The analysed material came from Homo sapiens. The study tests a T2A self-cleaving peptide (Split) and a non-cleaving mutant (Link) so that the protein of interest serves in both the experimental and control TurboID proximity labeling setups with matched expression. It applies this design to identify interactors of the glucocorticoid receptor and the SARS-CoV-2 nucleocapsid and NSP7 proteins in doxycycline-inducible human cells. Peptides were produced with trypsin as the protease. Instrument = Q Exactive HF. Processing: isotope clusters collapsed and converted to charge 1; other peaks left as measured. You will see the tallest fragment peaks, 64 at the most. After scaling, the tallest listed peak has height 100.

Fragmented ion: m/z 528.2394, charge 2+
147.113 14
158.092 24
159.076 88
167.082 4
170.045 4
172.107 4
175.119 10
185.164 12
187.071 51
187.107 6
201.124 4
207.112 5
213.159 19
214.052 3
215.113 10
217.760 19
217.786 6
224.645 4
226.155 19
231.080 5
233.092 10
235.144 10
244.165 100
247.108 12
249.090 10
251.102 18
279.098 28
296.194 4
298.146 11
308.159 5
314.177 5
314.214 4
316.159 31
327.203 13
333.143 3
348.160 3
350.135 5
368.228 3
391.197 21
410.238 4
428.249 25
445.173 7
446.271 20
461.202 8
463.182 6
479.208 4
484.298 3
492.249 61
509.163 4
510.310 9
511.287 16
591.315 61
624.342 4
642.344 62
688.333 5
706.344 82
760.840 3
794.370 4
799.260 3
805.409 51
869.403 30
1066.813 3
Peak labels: 147.113 [y1], 159.076 [a2], 187.071 [b2], 201.124 [int(VT)], 226.155 [y2-H2O], 231.080 [int(TM[Oxidation]-H2O)], 244.165 [y2], 249.090 [int(TM[Oxidation])], 251.102 [int(YD-CO)], 279.098 [int(YD)], 327.203 [y3-CH4SO], 348.160 [int(VTM[Oxidation])], 350.135 [b3], 391.197 [y3], 428.249 [y4-CH4SO], 463.182 [int(DVTM[Oxidation])], 492.249 [y4], 591.315 [y5], 642.344 [y6-CH4SO], 688.333 [y6-H2O], 706.344 [y6], 805.409 [y7-CH4SO], 869.403 [y7]
Candidate: GEYDVTM[Oxidation]PK
How sure: very strong
Other contenders: n/a
Modified residues: oxidation on M7 | Chemical formula: C45H70N10O17S | Mass error: +0.1 ppm | Matched intensity: 70% | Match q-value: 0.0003 | Taxon: Homo sapiens | Observed mass: 1054.464 Da | Order not fixed by the main ion series: G1-E2